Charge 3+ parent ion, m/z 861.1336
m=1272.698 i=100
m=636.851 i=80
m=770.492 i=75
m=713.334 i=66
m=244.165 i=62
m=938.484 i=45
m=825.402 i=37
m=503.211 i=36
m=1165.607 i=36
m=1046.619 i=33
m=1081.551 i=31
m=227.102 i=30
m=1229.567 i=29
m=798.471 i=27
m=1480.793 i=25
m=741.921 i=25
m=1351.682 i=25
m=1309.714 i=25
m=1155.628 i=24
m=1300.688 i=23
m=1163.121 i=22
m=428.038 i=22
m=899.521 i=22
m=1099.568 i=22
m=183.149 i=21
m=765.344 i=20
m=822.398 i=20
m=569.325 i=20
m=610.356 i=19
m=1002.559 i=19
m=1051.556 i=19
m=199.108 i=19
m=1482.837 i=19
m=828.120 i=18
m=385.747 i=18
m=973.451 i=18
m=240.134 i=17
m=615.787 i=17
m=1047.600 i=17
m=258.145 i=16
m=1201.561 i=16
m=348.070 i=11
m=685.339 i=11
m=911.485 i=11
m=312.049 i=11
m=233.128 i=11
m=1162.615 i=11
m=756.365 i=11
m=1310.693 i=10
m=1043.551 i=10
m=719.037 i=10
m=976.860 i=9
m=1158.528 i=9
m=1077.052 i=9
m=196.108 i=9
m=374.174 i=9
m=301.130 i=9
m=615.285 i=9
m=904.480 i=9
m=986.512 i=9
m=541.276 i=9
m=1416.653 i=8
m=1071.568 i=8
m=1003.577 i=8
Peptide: (+27.99)-KTPAALTAESTPLPEFEPLTGVRK
Assignment confidence: 0.25
Next best: KT(+27.99)PAALTAESTPLPEFEPLTGVRK, probability 0.15; something unlisted, probability 0.60
Observed mass: 2580.379 Da
Annotation (first sequence):
  240.134 b2-18
  258.145 b2
  374.174 internal PEF
  385.747 y7^2+
  503.211 internal PEFE
  541.276 b11-18^2+
  610.356 b6
  636.851 y11^2+
  741.921 y13^2+
  770.492 y7
  899.521 y8
  911.485 b9
  986.512 y18^2+
  1046.619 y9
  1071.568 a11
  1081.551 b11-18
  1099.568 b11
  1162.615 y22^2+
  1163.121 y22^2+ iso1
  1272.698 y11
  1309.714 b13
  1482.837 y13

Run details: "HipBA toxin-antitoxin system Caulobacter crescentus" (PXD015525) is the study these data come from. The sample was obtained from Caulobacter vibrioides NA1000. Conditions of this sample: strain: NA1000; material: cells; genotype: wild type; time: exponential phase; medium: PYE; extract: SCX fraction, IMAC phosphopeptide enrichment. The digesting enzyme was trypsin. Mass spectrometer: Q Exactive. Fragmentation method: HCD.